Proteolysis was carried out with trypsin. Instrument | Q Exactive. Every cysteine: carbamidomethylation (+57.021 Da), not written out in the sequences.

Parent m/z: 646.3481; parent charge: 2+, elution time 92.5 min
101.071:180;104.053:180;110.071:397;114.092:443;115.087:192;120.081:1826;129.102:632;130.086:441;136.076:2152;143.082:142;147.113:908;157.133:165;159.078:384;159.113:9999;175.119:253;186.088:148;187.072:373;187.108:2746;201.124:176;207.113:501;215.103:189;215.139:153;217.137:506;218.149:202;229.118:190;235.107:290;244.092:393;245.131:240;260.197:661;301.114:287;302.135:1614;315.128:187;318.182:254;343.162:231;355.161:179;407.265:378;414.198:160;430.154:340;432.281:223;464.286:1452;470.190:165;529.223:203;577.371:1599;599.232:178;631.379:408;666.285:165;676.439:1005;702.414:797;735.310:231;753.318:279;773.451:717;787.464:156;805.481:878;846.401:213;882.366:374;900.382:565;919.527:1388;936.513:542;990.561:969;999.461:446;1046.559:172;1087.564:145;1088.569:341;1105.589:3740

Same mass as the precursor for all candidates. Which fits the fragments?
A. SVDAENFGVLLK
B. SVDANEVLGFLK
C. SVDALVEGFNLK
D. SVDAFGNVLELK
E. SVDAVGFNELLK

Choice B, SVDANEVLGFLK.

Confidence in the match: secure
Matched peaks:
* 120.081 = F immonium
* 129.102 = y1-H2O
* 130.086 = y1-NH3
* 147.113 = y1
* 159.078 = int DA-CO
* 159.113 = a2
* 186.088 = int AN
* 187.072 = int DA
* 187.108 = b2
* 201.124 = int EV-CO
* 215.103 = int VD
* 229.118 = int EV
* 244.092 = int NE
* 260.197 = y2
* 301.114 = int DAN
* 302.135 = b3
* 315.128 = int ANE
* 318.182 = int LGF
* 343.162 = int NEV
* 355.161 = b4-H2O
* 407.265 = y3
* 414.198 = int ANEV
* 430.154 = int DANE
* 464.286 = y4
* 470.190 = b5-NH3
* 577.371 = y5
* 599.232 = b6-NH3
* 676.439 = y6
* 787.464 = y7-H2O
* 805.481 = y7
* 919.527 = y8
* 990.561 = y9
* 1088.569 = y10-NH3
* 1105.589 = y10